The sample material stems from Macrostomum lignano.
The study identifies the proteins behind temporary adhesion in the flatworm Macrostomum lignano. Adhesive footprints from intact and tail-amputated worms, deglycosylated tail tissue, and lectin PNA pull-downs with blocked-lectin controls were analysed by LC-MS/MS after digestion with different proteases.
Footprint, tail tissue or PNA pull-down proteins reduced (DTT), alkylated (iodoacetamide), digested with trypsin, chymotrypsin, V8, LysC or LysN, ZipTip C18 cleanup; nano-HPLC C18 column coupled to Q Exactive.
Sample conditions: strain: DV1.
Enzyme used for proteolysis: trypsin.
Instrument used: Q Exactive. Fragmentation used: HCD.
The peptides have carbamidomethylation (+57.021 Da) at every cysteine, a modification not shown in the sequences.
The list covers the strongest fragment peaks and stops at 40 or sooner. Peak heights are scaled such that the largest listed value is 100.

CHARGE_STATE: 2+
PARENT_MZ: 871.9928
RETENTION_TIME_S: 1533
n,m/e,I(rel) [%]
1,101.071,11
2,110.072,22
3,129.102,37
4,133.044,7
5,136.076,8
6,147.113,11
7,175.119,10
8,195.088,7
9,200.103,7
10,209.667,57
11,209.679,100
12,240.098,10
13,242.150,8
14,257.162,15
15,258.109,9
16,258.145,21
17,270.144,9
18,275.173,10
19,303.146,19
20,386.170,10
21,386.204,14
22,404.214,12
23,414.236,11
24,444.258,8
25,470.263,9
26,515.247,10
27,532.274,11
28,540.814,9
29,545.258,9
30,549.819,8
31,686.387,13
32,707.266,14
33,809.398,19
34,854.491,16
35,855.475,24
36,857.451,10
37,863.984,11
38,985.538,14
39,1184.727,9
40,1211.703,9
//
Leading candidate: STVRLEGNKLIQEQK (99%)
Monoisotopic mass: 1741.9686 Da; Mass error: +1.4 ppm; Explained intensity: 38%; Cleavages seen: 9 of 14; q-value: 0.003; Precursor neutral mass: 1741.971 Da
Peak labels: 129.102 y1-H2O; 258.145 y2-NH3; 257.162 y2-H2O; 386.204 y3-H2O; 985.538 b9; 686.387 b6; 404.214 y3; 532.274 y4; 101.071 Q immonium; 147.113 y1; 275.173 y2; 515.247 y4-NH3; 386.170 int. QEQ; 857.451 b8; 270.144 b3-H2O; 1211.703 b11; 540.814 b10-H2O++; 549.819 b10++; 444.258 b4